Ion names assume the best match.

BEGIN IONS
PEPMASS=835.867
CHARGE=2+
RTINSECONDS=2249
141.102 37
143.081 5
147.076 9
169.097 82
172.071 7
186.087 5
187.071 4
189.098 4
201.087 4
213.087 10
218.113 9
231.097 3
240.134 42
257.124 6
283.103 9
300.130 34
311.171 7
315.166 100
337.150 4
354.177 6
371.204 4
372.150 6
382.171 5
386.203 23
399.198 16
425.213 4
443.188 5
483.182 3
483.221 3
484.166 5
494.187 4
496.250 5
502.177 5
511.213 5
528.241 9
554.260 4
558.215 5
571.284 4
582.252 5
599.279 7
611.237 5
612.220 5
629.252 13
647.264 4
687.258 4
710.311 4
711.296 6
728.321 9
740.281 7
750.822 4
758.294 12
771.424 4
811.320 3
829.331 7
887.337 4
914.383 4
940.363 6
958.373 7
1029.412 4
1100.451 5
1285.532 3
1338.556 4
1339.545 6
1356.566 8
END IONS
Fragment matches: 147.076 [y2 +AG], 218.113 [y3 +A], 315.166 [y4 +P], 386.203 [y5 +A], 571.284 [y7 +GQ], 172.071 [b2 +GN], 300.130 [b3 +Q], 399.198 [b4 +V], 528.241 [b5 +E], 599.279 [b6 +A], 728.321 [b7 +E], 914.383 [b9 +GE], 1029.412 [b10 +D], 1100.451 [b11 +A], 1285.532 [b13 +GQ], 1356.566 [b14 +A], 554.260 [y7-NH3], 283.103 [b3-NH3], 382.171 [b4-NH3], 511.213 [b5-NH3], 582.252 [b6-NH3], 710.311 [b7-H2O], 711.296 [b7-NH3], 1338.556 [b14-H2O], 1339.545 [b14-NH3], 371.204 [a4], 141.102 [internal AP-CO], 143.081 [internal AA], 169.097 [internal AP], 186.087 [internal GQ], 187.071 [internal EG], 201.087 [internal EA], 240.134 [internal APA], 257.124 [internal AGQ], 311.171 [internal APAA], 354.177 [internal GQAP], 372.150 [internal DAGQ]
Sequence: GNQVEAEGEDAGQAPAAG, 99%
PTMs: none | Theoretical neutral mass: 1669.7180 Da | Cleavages seen: 13 of 17 | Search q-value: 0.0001 | Protein: Peripherin-2 (PRPH2, P17810) | Species: Bos taurus | Precursor neutral mass: 1669.719 Da

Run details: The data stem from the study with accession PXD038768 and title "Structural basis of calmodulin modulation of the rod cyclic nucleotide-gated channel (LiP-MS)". Sampled organism(s): Bos taurus. Conditions of this sample: material: rod outer segment membranes. The proteins were cleaved with trypsin. Fragmentation by HCD; spectra measured on Orbitrap Exploris 480.